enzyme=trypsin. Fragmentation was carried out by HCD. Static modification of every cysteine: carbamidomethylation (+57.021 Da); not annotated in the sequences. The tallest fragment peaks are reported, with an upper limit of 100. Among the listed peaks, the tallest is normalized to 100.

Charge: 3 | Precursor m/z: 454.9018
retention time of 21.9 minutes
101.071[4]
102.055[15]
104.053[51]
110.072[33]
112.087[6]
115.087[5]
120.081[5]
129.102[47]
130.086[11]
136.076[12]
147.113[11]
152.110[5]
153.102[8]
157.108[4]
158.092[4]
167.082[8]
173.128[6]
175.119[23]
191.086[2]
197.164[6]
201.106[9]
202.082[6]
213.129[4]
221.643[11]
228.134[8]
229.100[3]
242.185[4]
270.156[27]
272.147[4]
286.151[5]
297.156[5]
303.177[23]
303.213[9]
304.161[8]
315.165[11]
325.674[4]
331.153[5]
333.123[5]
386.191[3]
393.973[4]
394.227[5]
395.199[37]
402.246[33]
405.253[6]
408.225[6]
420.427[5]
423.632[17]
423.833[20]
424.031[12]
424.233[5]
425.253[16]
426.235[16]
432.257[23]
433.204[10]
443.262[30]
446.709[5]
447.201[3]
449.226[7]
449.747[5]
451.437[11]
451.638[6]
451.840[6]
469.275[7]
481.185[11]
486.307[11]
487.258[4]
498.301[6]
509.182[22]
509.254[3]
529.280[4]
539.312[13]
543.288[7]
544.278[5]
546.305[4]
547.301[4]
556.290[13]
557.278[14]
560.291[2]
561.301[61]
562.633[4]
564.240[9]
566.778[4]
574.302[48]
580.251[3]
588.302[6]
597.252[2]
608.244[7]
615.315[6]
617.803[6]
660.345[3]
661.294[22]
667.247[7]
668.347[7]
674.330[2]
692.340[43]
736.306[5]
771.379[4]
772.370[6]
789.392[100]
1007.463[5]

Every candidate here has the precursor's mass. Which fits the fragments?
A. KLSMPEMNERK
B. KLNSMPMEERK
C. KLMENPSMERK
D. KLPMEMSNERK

KLNSMPMEERK, labeled B.

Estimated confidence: almost certain, 99%
Marked peaks:
- y1 +K, 147.113
- y2 +R, 303.213
- y2^2, 152.110
- y3 +E, 432.257
- y4 +E, 561.301
- y5 +M, 692.340
- y6 +P, 789.392
- y6^2, 395.199
- y8 +SM, 1007.463
- y10^2 +LN, 617.803
- b2 +KL, 242.185
- b4 +NS, 443.262
- b5 +M, 574.302
- y1-18, 129.102
- y1-17, 130.086
- y4-18, 543.288
- y4-17, 544.278
- y4-18^2, 272.147
- y5-18, 674.330
- y6-18, 771.379
- y6-17, 772.370
- y6-18^2, 386.191
- b4-18, 425.253
- b4-17, 426.235
- b4-18^2, 213.129
- b5-18, 556.290
- b5-17, 557.278
- a5, 546.305
- prec-17^3, 449.226
- int. MP-28, 201.106
- int. NS, 202.082
- int. LN, 228.134
- int. MP, 229.100
- int. ER, 286.151
- int. LNS-18, 297.156
- int. LNS, 315.165
- int. NSM, 333.123
- imm E, 102.055
- imm M, 104.053
- imm R-17, 112.087